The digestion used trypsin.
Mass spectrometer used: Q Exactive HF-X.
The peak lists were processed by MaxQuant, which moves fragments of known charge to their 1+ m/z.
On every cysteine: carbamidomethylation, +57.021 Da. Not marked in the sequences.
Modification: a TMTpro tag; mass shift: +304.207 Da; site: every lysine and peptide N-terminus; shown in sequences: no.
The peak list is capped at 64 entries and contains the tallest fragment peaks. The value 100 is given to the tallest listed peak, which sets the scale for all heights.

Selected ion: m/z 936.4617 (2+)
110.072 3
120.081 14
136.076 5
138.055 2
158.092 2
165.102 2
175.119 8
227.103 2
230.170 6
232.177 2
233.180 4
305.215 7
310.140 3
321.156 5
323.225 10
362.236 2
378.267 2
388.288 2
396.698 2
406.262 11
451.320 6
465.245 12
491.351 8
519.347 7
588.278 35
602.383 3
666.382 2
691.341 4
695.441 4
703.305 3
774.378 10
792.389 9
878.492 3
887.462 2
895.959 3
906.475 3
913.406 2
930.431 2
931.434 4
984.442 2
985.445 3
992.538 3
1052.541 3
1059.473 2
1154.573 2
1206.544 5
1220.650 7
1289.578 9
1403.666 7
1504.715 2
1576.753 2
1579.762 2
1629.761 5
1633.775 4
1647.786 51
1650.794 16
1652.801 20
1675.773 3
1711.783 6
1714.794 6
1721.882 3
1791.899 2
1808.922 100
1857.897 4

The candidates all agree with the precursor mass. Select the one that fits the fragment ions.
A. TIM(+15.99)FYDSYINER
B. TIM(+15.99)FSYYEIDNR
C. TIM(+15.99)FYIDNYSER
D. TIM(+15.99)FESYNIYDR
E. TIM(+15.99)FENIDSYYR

E.

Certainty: 99%
Assigned peaks: 120.081 immonium F; 136.076 immonium Y; 158.092 y1-NH3; 175.119 y1; 305.215 intact tag; 321.156 y2-NH3; 378.267 a1; 406.262 b1; 491.351 a2; 519.347 b2; 588.278 y4; 602.383 b3-CH4SO; 666.382 b3; 703.305 y5; 878.492 b5-CH4SO; 913.406 y7-NH3; 930.431 y7; 992.538 b6-CH4SO; 1059.473 y8; 1206.544 y9; 1220.650 b8-CH4SO; 1289.578 y10-CH4SO